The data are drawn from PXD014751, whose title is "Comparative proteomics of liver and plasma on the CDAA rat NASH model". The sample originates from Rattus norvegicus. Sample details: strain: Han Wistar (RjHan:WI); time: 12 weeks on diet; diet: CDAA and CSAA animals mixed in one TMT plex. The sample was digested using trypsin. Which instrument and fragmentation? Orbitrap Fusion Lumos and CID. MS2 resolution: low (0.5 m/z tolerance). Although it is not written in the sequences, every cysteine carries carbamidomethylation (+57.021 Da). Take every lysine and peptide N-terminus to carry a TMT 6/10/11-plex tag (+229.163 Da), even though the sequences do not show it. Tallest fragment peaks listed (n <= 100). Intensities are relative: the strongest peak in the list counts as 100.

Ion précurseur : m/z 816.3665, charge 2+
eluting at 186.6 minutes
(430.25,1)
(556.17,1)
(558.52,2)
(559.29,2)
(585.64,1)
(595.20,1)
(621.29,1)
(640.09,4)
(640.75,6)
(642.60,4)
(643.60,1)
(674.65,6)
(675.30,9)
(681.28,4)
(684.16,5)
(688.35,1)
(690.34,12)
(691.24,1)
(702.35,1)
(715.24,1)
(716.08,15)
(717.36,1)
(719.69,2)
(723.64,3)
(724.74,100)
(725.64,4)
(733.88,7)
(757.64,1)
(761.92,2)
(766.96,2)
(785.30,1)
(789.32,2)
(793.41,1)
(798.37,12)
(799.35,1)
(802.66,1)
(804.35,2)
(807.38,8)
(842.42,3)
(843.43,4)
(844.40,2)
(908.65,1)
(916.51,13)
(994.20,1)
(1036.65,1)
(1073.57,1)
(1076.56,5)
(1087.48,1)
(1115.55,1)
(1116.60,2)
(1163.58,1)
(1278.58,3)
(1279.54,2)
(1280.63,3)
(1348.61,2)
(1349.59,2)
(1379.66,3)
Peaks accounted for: 716.08 (y6), 807.38 (prec-H2O++), 916.51 (b6), 1076.56 (b7), 1163.58 (b8), 1278.58 (b9), 1279.54 (b9 M+1), 1379.66 (b10)
Leading candidate: SLEEDICSDTSF
Confidence in the match: near certain
PTMs: only the fixed ones | Formula: C65[13C]4H107N14[15N]O28S | Monoisotopic mass: 1630.7235 Da | Taxon: Rattus norvegicus | Precursor neutral mass: 1630.718 Da | Cleavage: one end was not made by the enzyme | Order taken from the database: S1-I6, S11-F12